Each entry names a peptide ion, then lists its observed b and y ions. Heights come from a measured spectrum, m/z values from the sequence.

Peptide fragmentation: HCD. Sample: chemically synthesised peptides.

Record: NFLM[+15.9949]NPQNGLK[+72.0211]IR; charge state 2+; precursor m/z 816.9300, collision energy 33
- 175.119 | 321 = y1
- 262.119 | 283 = b2
- 288.203 | 98 = y2
- 375.203 | 333 = b3
- 488.319 | 143 = y3
- 499.293 | 93 = y8++
- 522.238 | 85 = b4
- 601.403 | 34 = y4
- 658.425 | 209 = y5
- 772.468 | 215 = y6
- 900.526 | 99 = y7
- 997.579 | 1000 = y8
- 1111.622 | 478 = y9
- 1258.657 | 135 = y10
- 1371.741 | 33 = y11

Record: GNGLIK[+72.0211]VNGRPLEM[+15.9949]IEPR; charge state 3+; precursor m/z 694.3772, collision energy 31
- 172.072 | 400 = b2
- 175.119 | 771 = y1
- 229.093 | 606 = b3
- 272.172 | 1000 = y2
- 342.177 | 226 = b4
- 455.261 | 54 = b5
- 500.760 | 92 = y8++
- 589.836 | 28 = b11++
- 607.322 | 142 = y10++
- 655.377 | 7 = b6
- 664.343 | 621 = y11++
- 713.877 | 615 = y12++
- 813.935 | 953 = y13++
- 870.477 | 599 = y14++
- 927.019 | 17 = y15++
- 955.530 | 168 = y16++
- 1000.513 | 114 = y8
- 1178.664 | 10 = b11
- 1213.636 | 14 = y10

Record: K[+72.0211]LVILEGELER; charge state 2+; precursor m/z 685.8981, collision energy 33
- 175.119 | 104 = y1
- 304.162 | 13 = y2
- 314.207 | 467 = b2
- 413.276 | 518 = b3
- 417.246 | 54 = y3
- 526.360 | 57 = b4
- 546.288 | 11 = y4
- 603.310 | 248 = y5
- 732.352 | 300 = y6
- 845.436 | 653 = y7
- 958.520 | 792 = y8
- 1057.589 | 1000 = y9
- 1170.673 | 165 = y10

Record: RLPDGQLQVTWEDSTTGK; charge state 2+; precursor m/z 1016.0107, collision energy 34
- 147.113 | 231 = y1
- 204.134 | 577 = y2
- 270.192 | 232 = b2
- 305.182 | 602 = y3
- 406.230 | 286 = y4
- 482.272 | 1000 = b4
- 493.262 | 426 = y5
- 608.289 | 292 = y6
- 667.352 | 209 = b6
- 908.495 | 341 = b8
- 1007.563 | 362 = b9
- 1024.458 | 275 = y9
- 1108.611 | 400 = b10
- 1423.733 | 303 = b12
- 1538.760 | 526 = b13

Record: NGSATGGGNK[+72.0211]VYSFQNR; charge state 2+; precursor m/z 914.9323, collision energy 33
- 172.072 | 172 = b2
- 175.119 | 285 = y1
- 259.104 | 147 = b3
- 289.162 | 135 = y2
- 417.220 | 141 = y3
- 564.289 | 155 = y4
- 651.321 | 531 = y5
- 814.384 | 1000 = y6
- 913.453 | 483 = y7
- 1113.569 | 259 = y8
- 1227.612 | 107 = y9
- 1284.633 | 244 = y10
- 1341.655 | 273 = y11
- 1398.676 | 721 = y12
- 1499.724 | 403 = y13
- 1570.761 | 105 = y14

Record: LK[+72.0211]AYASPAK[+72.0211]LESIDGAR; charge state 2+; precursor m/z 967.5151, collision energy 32
- 175.119 | 349 = y1
- 246.156 | 43 = y2
- 303.178 | 719 = y3
- 314.207 | 1000 = b2
- 385.245 | 848 = b3
- 418.204 | 188 = y4
- 531.289 | 102 = y5
- 548.308 | 153 = b4
- 566.304 | 39 = y10++
- 614.830 | 194 = y11++
- 618.321 | 260 = y6
- 658.346 | 43 = y12++
- 658.858 | 49 = b11++
- 706.377 | 8 = b6
- 747.363 | 185 = y7
- 860.447 | 131 = y8
- 880.459 | 5 = b16++
- 1060.563 | 77 = y9
- 1074.583 | 13 = b9
- 1131.600 | 34 = y10
- 1187.667 | 28 = b10
- 1228.653 | 985 = y11
- 1315.685 | 543 = y12
- 1316.710 | 387 = b11
- 1386.722 | 387 = y13
- 1549.786 | 317 = y14
- 1620.823 | 294 = y15

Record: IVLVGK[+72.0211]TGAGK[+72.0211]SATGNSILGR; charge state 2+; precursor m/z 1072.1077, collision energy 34
- 175.119 | 302 = y1
- 213.160 | 1000 = b2
- 232.140 | 257 = y2
- 326.244 | 567 = b3
- 345.224 | 187 = y3
- 425.312 | 69 = b4
- 458.309 | 74 = y4
- 545.341 | 82 = y5
- 716.405 | 161 = y7
- 817.453 | 196 = y8
- 888.490 | 248 = y9
- 975.522 | 465 = y10
- 1175.638 | 175 = y11
- 1232.659 | 624 = y12
- 1303.696 | 244 = y13
- 1360.718 | 802 = y14
- 1461.766 | 690 = y15
- 1661.882 | 137 = y16
- 1718.903 | 473 = y17
- 1817.972 | 68 = y18

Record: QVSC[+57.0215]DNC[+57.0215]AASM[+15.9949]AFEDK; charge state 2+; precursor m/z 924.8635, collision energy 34
- 147.113 | 642 = y1
- 228.134 | 436 = b2
- 315.166 | 429 = b3
- 843.355 | 377 = y7
- 935.335 | 338 = b8
- 1006.372 | 1000 = b9

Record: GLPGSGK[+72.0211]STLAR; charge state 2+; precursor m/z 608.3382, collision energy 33
- 171.113 | 22 = b2
- 175.119 | 48 = y1
- 246.156 | 19 = y2
- 268.166 | 3 = b3
- 359.240 | 12 = y3
- 446.248 | 7 = y8++
- 460.288 | 29 = y4
- 474.759 | 9 = y9++
- 523.285 | 1000 = y10++
- 547.320 | 113 = y5
- 747.436 | 39 = y6
- 804.457 | 100 = y7
- 891.489 | 154 = y8
- 948.511 | 304 = y9
- 1045.564 | 185 = y10

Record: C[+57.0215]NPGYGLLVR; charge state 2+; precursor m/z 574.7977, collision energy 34
- 175.119 | 262 = y1
- 274.187 | 24 = y2
- 275.081 | 175 = b2
- 387.271 | 38 = y3
- 429.155 | 11 = b4
- 437.761 | 186 = y8++
- 500.355 | 24 = y4
- 557.377 | 177 = y5
- 720.440 | 130 = y6
- 777.462 | 237 = y7
- 874.515 | 1000 = y8

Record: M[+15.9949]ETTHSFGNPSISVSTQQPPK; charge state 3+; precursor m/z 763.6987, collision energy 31
- 147.113 | 72 = y1
- 171.113 | 11 = y3++
- 244.166 | 113 = y2
- 277.085 | 54 = b2
- 299.171 | 26 = y5++
- 341.218 | 1000 = y3
- 349.695 | 8 = y6++
- 378.133 | 7 = b3
- 393.211 | 18 = y7++
- 454.184 | 18 = b8++
- 469.277 | 79 = y4
- 486.261 | 6 = y9++
- 511.206 | 220 = b9++
- 559.732 | 95 = b10++
- 597.336 | 49 = y5
- 603.248 | 126 = b11++
- 616.240 | 16 = b5
- 634.846 | 25 = y12++
- 698.383 | 140 = y6
- 703.272 | 55 = b6
- 703.306 | 28 = b13++
- 720.378 | 291 = y14++
- 785.415 | 474 = y7
- 850.340 | 26 = b7
- 884.484 | 151 = y8
- 907.361 | 71 = b8
- 971.516 | 496 = y9
- 1021.404 | 436 = b9
- 1071.527 | 15 = y20++
- 1071.992 | 25 = b20++
- 1084.600 | 172 = y10
- 1171.632 | 19 = y11
- 1205.489 | 26 = b11
- 1268.684 | 10 = y12
- 1318.573 | 16 = b12

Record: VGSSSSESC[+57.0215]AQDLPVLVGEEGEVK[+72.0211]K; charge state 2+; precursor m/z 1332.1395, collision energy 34
- 147.113 | 260 = y1
- 244.129 | 294 = b3
- 347.229 | 430 = y2
- 632.361 | 456 = y5
- 947.468 | 927 = y8
- 1046.536 | 432 = y9
- 1159.620 | 408 = y10
- 1355.742 | 1000 = y12

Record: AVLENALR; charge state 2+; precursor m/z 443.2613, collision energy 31
- 171.113 | 459 = b2
- 175.119 | 130 = y1
- 237.145 | 6 = y4++
- 284.197 | 40 = b3
- 288.203 | 34 = y2
- 301.666 | 3 = y5++
- 358.208 | 69 = y6++
- 359.240 | 62 = y3
- 407.743 | 2 = y7++
- 413.239 | 16 = b4
- 473.283 | 414 = y4
- 527.282 | 4 = b5
- 598.320 | 1 = b6
- 602.326 | 516 = y5
- 711.404 | 1 = b7
- 715.410 | 1000 = y6
- 814.478 | 16 = y7